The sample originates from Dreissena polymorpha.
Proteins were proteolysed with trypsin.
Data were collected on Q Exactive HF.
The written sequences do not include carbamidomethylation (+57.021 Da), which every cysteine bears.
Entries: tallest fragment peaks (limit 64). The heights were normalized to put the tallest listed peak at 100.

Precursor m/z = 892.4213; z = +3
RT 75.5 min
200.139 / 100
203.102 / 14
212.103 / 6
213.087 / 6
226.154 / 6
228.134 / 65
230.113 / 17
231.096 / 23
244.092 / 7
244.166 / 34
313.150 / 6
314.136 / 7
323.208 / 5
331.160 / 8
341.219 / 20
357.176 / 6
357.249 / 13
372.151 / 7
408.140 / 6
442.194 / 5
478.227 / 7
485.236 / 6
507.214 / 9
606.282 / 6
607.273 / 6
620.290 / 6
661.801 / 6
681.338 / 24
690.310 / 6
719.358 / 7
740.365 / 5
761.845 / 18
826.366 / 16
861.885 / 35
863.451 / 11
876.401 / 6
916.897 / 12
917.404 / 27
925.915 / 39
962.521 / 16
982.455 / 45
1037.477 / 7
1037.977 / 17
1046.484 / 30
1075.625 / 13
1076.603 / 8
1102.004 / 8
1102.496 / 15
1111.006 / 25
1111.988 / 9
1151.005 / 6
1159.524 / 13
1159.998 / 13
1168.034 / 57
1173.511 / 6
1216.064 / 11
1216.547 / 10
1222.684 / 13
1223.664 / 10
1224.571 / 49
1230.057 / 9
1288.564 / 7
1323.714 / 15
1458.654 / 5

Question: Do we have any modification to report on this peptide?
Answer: Modifications to report: none.

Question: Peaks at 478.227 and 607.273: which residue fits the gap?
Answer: The gap comes to 129.046. The residue that fits is glutamate (E), residue mass 129.043.

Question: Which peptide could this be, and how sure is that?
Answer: NILNEQLQAEAEMVEEARETSDR
Confidence: 0.99
Alternative assignments: -

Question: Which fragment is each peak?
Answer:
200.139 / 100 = a(2)
203.102 / 14 = internal-ET-CO
212.103 / 6 = ?
213.087 / 6 = internal-ET-H2O
226.154 / 6 = ?
228.134 / 65 = b(2)
230.113 / 17 = ?
231.096 / 23 = internal-ET
244.092 / 7 = internal-NE
244.166 / 34 = ?
313.150 / 6 = ?
314.136 / 7 = ?
323.208 / 5 = b(3)-H2O
331.160 / 8 = ?
341.219 / 20 = b(3)
357.176 / 6 = internal-LNE
357.249 / 13 = ?
372.151 / 7 = internal-NEQ
408.140 / 6 = ?
442.194 / 5 = ?
478.227 / 7 = y(4)
485.236 / 6 = internal-LNEQ
507.214 / 9 = ?
606.282 / 6 = ?
607.273 / 6 = y(5)
620.290 / 6 = ?
661.801 / 6 = y(11)++
681.338 / 24 = ?
690.310 / 6 = ?
719.358 / 7 = ?
740.365 / 5 = ?
761.845 / 18 = y(13)++
826.366 / 16 = y(14)++
861.885 / 35 = y(15)++
863.451 / 11 = ?
876.401 / 6 = ?
916.897 / 12 = ?
917.404 / 27 = y(16)-NH3++
925.915 / 39 = y(16)++
962.521 / 16 = ?
982.455 / 45 = y(17)++
1037.477 / 7 = y(18)-H2O++
1037.977 / 17 = y(18)-NH3++
1046.484 / 30 = y(18)++
1075.625 / 13 = ?
1076.603 / 8 = ?
1102.004 / 8 = y(19)-H2O++
1102.496 / 15 = y(19)-NH3++
1111.006 / 25 = y(19)++
1111.988 / 9 = ?
1151.005 / 6 = ?
1159.524 / 13 = y(20)-NH3++
1159.998 / 13 = ?
1168.034 / 57 = y(20)++
1173.511 / 6 = ?
1216.064 / 11 = y(21)-NH3++
1216.547 / 10 = ?
1222.684 / 13 = ?
1223.664 / 10 = ?
1224.571 / 49 = y(21)++
1230.057 / 9 = ?
1288.564 / 7 = ?
1323.714 / 15 = ?
1458.654 / 5 = ?

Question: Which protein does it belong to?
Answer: Myosin motor domain-containing protein (DPMN_026642, A0A9D4RDQ0), residues 783 to 805.

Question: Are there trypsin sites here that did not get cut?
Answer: Missed after R18; count 1.

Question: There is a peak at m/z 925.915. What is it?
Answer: The peak at m/z 925.915 is assigned to y(16)++, which represents the last 16 residues (QAEAEMVEEARETSDR), charge 2+.